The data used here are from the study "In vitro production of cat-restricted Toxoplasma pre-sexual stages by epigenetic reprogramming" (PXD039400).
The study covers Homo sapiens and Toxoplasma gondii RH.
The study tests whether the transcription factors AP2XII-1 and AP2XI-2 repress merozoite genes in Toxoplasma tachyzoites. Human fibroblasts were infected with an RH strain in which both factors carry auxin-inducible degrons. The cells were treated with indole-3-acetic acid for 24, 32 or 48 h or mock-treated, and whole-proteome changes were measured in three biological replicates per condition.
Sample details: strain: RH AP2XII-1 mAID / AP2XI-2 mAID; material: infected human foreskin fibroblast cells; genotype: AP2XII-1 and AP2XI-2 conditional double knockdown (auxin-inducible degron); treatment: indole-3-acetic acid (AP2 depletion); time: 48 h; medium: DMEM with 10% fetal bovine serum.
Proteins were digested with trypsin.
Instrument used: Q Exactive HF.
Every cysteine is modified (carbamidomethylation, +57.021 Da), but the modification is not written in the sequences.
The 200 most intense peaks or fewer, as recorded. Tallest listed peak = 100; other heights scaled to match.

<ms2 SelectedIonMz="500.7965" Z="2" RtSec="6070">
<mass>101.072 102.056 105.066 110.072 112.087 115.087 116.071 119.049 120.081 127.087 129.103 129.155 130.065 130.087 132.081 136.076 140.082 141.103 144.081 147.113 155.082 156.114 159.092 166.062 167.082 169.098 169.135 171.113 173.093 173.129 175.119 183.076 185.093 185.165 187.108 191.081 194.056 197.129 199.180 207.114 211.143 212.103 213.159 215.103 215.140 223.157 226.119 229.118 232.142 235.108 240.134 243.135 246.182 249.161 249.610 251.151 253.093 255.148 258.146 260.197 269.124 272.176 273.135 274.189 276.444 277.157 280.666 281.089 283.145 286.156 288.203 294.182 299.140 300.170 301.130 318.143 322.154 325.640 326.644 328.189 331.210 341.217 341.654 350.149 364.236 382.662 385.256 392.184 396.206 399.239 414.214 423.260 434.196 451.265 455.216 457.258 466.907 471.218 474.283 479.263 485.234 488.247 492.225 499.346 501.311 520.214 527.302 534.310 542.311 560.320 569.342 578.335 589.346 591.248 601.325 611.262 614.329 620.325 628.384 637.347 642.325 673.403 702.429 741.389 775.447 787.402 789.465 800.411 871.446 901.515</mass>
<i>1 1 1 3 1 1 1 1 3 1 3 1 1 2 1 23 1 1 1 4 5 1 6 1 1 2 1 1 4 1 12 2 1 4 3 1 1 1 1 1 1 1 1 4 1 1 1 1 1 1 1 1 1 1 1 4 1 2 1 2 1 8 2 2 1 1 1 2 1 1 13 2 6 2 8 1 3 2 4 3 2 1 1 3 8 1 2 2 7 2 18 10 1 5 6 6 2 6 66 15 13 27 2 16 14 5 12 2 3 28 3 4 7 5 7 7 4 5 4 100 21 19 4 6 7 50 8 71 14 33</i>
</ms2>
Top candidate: VDIIHYLK [99%]
Mods: none | Molecular formula: C48H77N11O12 | Error: +3.1 ppm | Cleavages seen: 7 of 7 | Source protein: Cytochrome c, putative (BN1205_025980, B9PHT2) | Protein's organism: Toxoplasma gondii
Fragment matches:
| m/z | ion |
|---|---|
| 110.072 | imm(H) |
| 129.103 | y1-H2O |
| 130.087 | y1-NH3 |
| 136.076 | imm(Y) |
| 147.113 | y1 |
| 187.108 | a2 |
| 215.103 | b2 |
| 260.197 | y2 |
| 280.666 | y4 2+ |
| 328.189 | b3 |
| 423.260 | y3 |
| 451.265 | y7 2+ |
| 542.311 | y4-H2O |
| 560.320 | y4 |
| 578.335 | b5 |
| 673.403 | y5 |
| 741.389 | b6 |
| 901.515 | y7 |
Likely also present: EAYYWLR (2+), giving y1 175.119, y2 288.203, y3 474.283, y4 637.347, y5 800.411, y6 871.446